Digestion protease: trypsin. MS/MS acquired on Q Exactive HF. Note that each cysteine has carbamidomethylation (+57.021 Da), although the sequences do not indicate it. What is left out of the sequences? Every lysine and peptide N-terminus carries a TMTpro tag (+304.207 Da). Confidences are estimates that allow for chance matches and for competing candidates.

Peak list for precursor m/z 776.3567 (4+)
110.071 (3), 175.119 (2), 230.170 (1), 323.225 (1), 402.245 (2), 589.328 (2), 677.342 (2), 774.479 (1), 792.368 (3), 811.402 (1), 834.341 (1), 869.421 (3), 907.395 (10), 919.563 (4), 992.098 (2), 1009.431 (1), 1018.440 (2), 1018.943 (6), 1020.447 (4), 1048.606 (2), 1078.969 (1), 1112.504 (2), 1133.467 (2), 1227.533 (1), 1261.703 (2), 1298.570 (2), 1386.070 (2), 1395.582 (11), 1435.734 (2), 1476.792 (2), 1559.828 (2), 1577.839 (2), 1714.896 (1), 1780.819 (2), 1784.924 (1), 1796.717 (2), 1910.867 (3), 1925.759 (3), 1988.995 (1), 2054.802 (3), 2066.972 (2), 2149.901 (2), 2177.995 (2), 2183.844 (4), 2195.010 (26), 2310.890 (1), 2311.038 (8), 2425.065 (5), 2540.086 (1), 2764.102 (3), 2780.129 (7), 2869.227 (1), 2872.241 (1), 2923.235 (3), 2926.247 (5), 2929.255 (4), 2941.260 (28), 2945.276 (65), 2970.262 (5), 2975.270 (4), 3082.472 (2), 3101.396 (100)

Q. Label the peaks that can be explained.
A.
ion	m/z
y1 +R	175.119
y5	919.563
y6 +E	1048.606
y7++ +E	589.328
y9 +EE	1435.734
y11++ +GE	811.402
y13 +EC	1910.867
y14 +R	2066.972
y16 +DE	2311.038
b4	677.342
b5 +D	792.368
b6 +D	907.395
b12++	834.341
b13 +E	1796.717
b14 +E	1925.759
b15 +E	2054.802
b16 +E	2183.844
y4-NH3	774.479
y15-H2O	2177.995

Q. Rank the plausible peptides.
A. AGEDDDERECGEEEEEQPSKR (secure)

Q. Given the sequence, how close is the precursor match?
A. Calculated m/z: 776.3567; error: 0.0 ppm.